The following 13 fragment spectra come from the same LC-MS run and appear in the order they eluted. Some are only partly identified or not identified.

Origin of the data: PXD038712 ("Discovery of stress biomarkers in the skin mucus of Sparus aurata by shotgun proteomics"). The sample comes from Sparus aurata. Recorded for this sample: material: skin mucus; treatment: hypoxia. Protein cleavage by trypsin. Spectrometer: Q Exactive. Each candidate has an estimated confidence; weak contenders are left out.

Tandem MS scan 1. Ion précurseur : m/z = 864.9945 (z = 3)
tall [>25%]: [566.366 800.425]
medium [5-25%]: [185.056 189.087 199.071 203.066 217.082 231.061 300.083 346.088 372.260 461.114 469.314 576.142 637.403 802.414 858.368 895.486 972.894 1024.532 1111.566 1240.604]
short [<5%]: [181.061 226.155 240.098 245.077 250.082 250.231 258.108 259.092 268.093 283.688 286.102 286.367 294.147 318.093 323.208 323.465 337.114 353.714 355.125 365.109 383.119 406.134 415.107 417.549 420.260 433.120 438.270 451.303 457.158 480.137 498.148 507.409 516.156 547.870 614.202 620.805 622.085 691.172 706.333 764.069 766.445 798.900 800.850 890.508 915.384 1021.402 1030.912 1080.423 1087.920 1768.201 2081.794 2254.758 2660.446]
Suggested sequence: ESSDDDDDDDDEESEEEAPPPKK
Chance of being right: 99%
Ion assignments:
m/z 189.087: a2
m/z 199.071: b2-H2O
m/z 217.082: b2
m/z 283.688: y5++
m/z 286.102: b3-H2O
m/z 300.083: internal SDD-H2O
m/z 318.093: internal SDD
m/z 323.208: internal PPK
m/z 346.088: internal DDD
m/z 372.260: y3
m/z 420.260: internal PPPK
m/z 433.120: internal SDDD
m/z 451.303: y4-H2O
m/z 461.114: internal DDDD
m/z 469.314: y4
m/z 516.156: b5-H2O
m/z 566.366: y5
m/z 620.805: y11++
m/z 637.403: y6
m/z 766.445: y7
m/z 895.486: y8
m/z 915.384: y16++
m/z 972.894: y17++
m/z 1021.402: y18-H2O++
m/z 1024.532: y9
m/z 1087.920: y19++
m/z 1111.566: y10
m/z 1240.604: y11

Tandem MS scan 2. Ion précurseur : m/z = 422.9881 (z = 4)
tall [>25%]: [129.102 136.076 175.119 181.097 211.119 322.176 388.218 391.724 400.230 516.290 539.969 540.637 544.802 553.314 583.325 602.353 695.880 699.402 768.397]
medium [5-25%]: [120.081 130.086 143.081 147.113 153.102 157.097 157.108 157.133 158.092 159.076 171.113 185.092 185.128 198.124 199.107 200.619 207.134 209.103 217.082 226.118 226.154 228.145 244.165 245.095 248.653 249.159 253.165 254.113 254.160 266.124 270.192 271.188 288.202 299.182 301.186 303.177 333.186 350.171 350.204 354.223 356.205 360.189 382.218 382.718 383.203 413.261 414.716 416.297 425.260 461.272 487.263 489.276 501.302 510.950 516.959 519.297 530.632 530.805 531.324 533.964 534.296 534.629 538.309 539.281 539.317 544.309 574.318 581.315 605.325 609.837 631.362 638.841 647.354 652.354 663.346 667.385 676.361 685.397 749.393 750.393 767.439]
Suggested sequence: AARPQGALRPSPSPQR
Chance of being right: 99%
Ion assignments:
m/z 143.081: b2
m/z 157.108: y1-H2O
m/z 158.092: y1-NH3
m/z 175.119: y1
m/z 200.619: y3++
m/z 271.188: a3
m/z 299.182: b3
m/z 303.177: y2
m/z 382.218: y3-H2O
m/z 383.203: y3-NH3
m/z 400.230: y3
m/z 461.272: b9++
m/z 487.263: y4
m/z 516.290: y14+++
m/z 519.297: y9++
m/z 539.969: y15+++
m/z 544.309: b11-H2O++
m/z 544.802: b11-NH3++
m/z 553.314: b11++
m/z 574.318: y11-H2O++
m/z 581.315: b6
m/z 583.325: y11++
m/z 638.841: y12-NH3++
m/z 647.354: y12++
m/z 652.354: b7
m/z 695.880: y13++
m/z 749.393: b15-NH3++
m/z 750.393: y7-H2O
m/z 768.397: y7

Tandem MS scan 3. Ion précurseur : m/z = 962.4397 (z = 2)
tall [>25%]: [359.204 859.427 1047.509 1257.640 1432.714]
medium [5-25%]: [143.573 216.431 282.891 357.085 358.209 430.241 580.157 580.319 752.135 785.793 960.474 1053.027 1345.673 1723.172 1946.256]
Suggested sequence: GC(cam)STSSSPLSTPSSSAAPSR
Chance of being right: 90%
Ion assignments:
m/z 359.204: y3
m/z 430.241: y4
m/z 859.427: y9
m/z 960.474: y10
m/z 1047.509: y11
m/z 1257.640: y13

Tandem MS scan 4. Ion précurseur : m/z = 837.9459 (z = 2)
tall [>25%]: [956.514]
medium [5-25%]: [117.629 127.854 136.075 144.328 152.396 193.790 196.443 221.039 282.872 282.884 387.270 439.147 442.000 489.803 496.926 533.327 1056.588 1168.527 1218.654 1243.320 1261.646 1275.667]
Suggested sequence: IGTQGYVPTQQDVLR
Chance of being right: 90%
Ion assignments:
m/z 136.075: immonium Y
m/z 387.270: y3
m/z 956.514: y8
m/z 1218.654: y10
m/z 1275.667: y11

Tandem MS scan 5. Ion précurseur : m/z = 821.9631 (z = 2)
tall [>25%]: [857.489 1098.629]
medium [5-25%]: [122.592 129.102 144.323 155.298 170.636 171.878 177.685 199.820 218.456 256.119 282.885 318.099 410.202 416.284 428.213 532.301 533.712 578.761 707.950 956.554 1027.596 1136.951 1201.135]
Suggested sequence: SAVSTVAAVPGMGVGLVK
Chance of being right: 90%
Ion assignments:
m/z 129.102: y1-H2O
m/z 416.284: y4
m/z 428.213: b5-H2O
m/z 857.489: y9
m/z 956.554: y10
m/z 1027.596: y11
m/z 1098.629: y12

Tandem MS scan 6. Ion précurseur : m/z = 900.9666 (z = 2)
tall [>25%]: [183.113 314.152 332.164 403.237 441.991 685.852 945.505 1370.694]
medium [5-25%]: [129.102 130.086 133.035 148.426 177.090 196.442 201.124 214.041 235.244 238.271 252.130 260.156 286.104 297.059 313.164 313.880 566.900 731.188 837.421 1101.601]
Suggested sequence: VTMVPGDGVGPELMTAVK
Chance of being right: 90%
Ion assignments:
m/z 129.102: y1-H2O
m/z 130.086: y1-NH3
m/z 183.113: b2-H2O
m/z 201.124: b2
m/z 314.152: b3-H2O
m/z 332.164: b3
m/z 685.852: y14++
m/z 945.505: y9
m/z 1101.601: y11
m/z 1370.694: y14

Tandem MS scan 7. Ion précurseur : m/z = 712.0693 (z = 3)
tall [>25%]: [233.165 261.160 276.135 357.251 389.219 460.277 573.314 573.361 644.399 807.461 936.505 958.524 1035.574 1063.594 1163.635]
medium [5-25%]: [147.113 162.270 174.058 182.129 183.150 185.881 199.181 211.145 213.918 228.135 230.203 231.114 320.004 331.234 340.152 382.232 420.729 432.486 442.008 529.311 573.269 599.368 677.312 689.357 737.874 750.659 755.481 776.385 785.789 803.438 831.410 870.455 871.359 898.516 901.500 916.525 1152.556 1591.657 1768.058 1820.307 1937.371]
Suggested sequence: VFRLPTTTFIGGSESALPLK
Chance of being right: 90%
Ion assignments:
m/z 147.113: y1
m/z 357.251: y3
m/z 898.516: b8-H2O
m/z 901.500: y9
m/z 916.525: b8
m/z 958.524: y10
m/z 1063.594: b9

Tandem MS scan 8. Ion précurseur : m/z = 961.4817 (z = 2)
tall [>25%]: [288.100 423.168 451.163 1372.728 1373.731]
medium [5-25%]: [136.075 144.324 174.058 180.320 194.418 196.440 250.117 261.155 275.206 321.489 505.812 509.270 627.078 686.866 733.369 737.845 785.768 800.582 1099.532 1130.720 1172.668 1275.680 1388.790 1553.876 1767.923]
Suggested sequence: (ac)-MNYVPGTASLIDDIDKK
Chance of being right: 90%
Ion assignments:
m/z 136.075: immonium Y
m/z 174.058: b1
m/z 275.206: y2
m/z 288.100: b2
m/z 423.168: a3
m/z 451.163: b3
m/z 686.866: y13++
m/z 733.369: y6
m/z 1275.680: y12
m/z 1372.728: y13
m/z 1373.731: y13 M+1

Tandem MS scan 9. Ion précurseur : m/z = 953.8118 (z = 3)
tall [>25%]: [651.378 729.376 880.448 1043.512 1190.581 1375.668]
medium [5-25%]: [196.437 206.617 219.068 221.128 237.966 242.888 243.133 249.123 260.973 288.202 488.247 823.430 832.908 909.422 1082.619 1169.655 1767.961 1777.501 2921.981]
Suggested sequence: IEGSDKVPVDPSLFGQFYGGDSYIIR
Chance of being right: 90%
Ion assignments:
m/z 243.133: b2
m/z 288.202: y2
m/z 651.378: y5
m/z 729.376: b7
m/z 823.430: y7
m/z 880.448: y8
m/z 1043.512: y9
m/z 1190.581: y10
m/z 1375.668: y12

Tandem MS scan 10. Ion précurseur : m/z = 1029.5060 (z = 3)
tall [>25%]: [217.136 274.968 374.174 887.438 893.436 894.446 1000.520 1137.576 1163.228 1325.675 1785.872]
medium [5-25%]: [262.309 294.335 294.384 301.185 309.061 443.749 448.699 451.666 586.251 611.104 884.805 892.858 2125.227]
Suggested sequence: MLEAQTATGGIIDPEFQFHLPADVAMQR
Chance of being right: 60%
Ion assignments:
m/z 217.136: a2
m/z 374.174: b3
m/z 887.438: y8
m/z 893.436: y15++
m/z 1000.520: y9
m/z 1137.576: y10
m/z 1785.872: y15

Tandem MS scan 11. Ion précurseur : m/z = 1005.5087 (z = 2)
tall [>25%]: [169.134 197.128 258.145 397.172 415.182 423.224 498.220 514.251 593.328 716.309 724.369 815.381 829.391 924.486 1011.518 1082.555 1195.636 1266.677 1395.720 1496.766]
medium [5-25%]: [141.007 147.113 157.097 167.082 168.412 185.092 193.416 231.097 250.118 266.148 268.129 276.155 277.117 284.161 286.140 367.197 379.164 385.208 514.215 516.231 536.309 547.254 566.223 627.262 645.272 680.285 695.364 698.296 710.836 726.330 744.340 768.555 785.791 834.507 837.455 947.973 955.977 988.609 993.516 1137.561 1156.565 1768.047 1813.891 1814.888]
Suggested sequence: VPSTETEALASSLMGLFEK
Chance of being right: 99%
Ion assignments:
m/z 147.113: y1
m/z 157.097: internal PS-CO
m/z 167.082: internal PS-H2O
m/z 169.134: a2
m/z 185.092: internal PS
m/z 197.128: b2
m/z 231.097: internal TE
m/z 258.145: y2-H2O
m/z 266.148: b3-H2O
m/z 268.129: internal PST-H2O
m/z 276.155: y2
m/z 277.117: internal FE
m/z 284.161: b3
m/z 286.140: internal PST
m/z 367.197: b4-H2O
m/z 385.208: b4
m/z 415.182: internal PSTE
m/z 423.224: y3
m/z 514.251: b5
m/z 516.231: internal PSTET
m/z 536.309: y4
m/z 593.328: y5
m/z 645.272: internal PSTETE
m/z 724.369: y6
m/z 726.330: b7-H2O
m/z 744.340: b7
m/z 815.381: b8
m/z 837.455: y7
m/z 924.486: y8
m/z 955.977: y18++
m/z 993.516: y9-H2O
m/z 1011.518: y9
m/z 1082.555: y10
m/z 1195.636: y11
m/z 1266.677: y12
m/z 1395.720: y13
m/z 1496.766: y14
m/z 1813.891: y17
m/z 1814.888: y17 M+1

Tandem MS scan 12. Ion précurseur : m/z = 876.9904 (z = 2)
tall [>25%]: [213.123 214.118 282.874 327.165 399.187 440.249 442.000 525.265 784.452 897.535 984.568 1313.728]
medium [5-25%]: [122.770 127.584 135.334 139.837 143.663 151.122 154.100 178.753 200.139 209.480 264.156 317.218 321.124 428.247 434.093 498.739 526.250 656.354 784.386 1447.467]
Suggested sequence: (ac)-AVNLTDLSLPQLEGLK
Chance of being right: 90%
Ion assignments:
m/z 213.123: b2
m/z 214.118: internal VN
m/z 317.218: y3
m/z 327.165: b3
m/z 428.247: y4-H2O
m/z 440.249: b4
m/z 525.265: internal PQLEG
m/z 784.452: y7
m/z 897.535: y8
m/z 984.568: y9
m/z 1313.728: y12

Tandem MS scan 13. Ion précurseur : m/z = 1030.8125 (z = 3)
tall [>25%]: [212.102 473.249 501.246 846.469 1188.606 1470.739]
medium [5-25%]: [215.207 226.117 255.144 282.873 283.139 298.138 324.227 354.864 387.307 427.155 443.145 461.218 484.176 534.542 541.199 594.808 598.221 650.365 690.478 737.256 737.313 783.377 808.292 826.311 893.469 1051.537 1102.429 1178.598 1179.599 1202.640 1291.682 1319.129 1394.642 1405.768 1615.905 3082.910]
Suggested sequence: (pyro)-QSGGGGGGGGGGGFFPGAAGFPGGAPGGMPGLGDFLK
Chance of being right: 60%
Ion assignments:
m/z 212.102: internal PGG
m/z 226.117: internal PGA
m/z 283.139: internal PGGA
m/z 427.155: b6
m/z 484.176: b7
m/z 501.246: internal PGAAGF
m/z 541.199: b8
m/z 594.808: y12++
m/z 598.221: b9
m/z 808.292: b13-H2O
m/z 826.311: b13
m/z 846.469: y8
m/z 1102.429: b15-H2O
m/z 1188.606: y12
m/z 1470.739: y16